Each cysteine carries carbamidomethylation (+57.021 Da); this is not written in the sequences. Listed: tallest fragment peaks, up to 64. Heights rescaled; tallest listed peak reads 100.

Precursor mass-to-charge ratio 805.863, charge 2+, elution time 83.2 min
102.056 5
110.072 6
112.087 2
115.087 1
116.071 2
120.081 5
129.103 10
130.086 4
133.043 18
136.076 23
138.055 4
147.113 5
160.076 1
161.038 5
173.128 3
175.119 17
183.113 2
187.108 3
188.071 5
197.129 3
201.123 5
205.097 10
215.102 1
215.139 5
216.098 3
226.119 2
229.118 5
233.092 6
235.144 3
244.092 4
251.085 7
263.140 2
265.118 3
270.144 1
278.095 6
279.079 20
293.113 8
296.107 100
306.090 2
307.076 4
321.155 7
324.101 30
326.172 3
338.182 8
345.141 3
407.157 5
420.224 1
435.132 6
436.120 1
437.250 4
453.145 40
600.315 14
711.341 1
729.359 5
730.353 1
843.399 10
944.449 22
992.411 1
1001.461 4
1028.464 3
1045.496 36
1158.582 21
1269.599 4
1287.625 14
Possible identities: {"CYELTTNEYVYR": 0.99}
Mods: only the fixed ones
Explained intensity: 75%
Backbone bonds with an ion: 10 of 11
Protein match: Glucosidase 2 subunit beta (PRKCSH, P14314)
Protein positions: 415-426
Taxon: Homo sapiens
Measured neutral mass: 1609.711 Da
Ion assignments:
102.056 5 Imm-E
110.072 6 n/a
112.087 2 Imm-R-NH3
115.087 1 n/a
116.071 2 n/a
120.081 5 n/a
129.103 10 n/a
130.086 4 n/a
133.043 18 a1
136.076 23 Imm-Y
138.055 4 n/a
147.113 5 n/a
160.076 1 n/a
161.038 5 n/a
173.128 3 n/a
175.119 17 y1
183.113 2 n/a
187.108 3 n/a
188.071 5 n/a
197.129 3 LT-H2O internal
201.123 5 n/a
205.097 10 n/a
215.102 1 n/a
215.139 5 LT internal
216.098 3 TN internal
226.119 2 n/a
229.118 5 n/a
233.092 6 n/a
235.144 3 YV-CO internal
244.092 4 NE internal
251.085 7 n/a
263.140 2 YV internal
265.118 3 YE-CO internal
270.144 1 n/a
278.095 6 n/a
279.079 20 n/a
293.113 8 YE internal
296.107 100 a2
306.090 2 b2-H2O
307.076 4 n/a
321.155 7 y2-NH3
324.101 30 b2
326.172 3 n/a
338.182 8 y2
345.141 3 TNE internal
407.157 5 NEY internal
420.224 1 y3-NH3
435.132 6 b3-H2O
436.120 1 n/a
437.250 4 y3
453.145 40 b3
600.315 14 y4
711.341 1 y5-H2O
729.359 5 y5
730.353 1 n/a
843.399 10 y6
944.449 22 y7
992.411 1 n/a
1001.461 4 n/a
1028.464 3 y8-NH3
1045.496 36 y8
1158.582 21 y9
1269.599 4 n/a
1287.625 14 y10

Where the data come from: Derived from Homo sapiens. Sample details: material: primary fibroblasts; treatment: interleukin 1-beta; extract: cytoplasmic fraction; method: Q Exactive, data-dependent, label-free. Fragmented by HCD.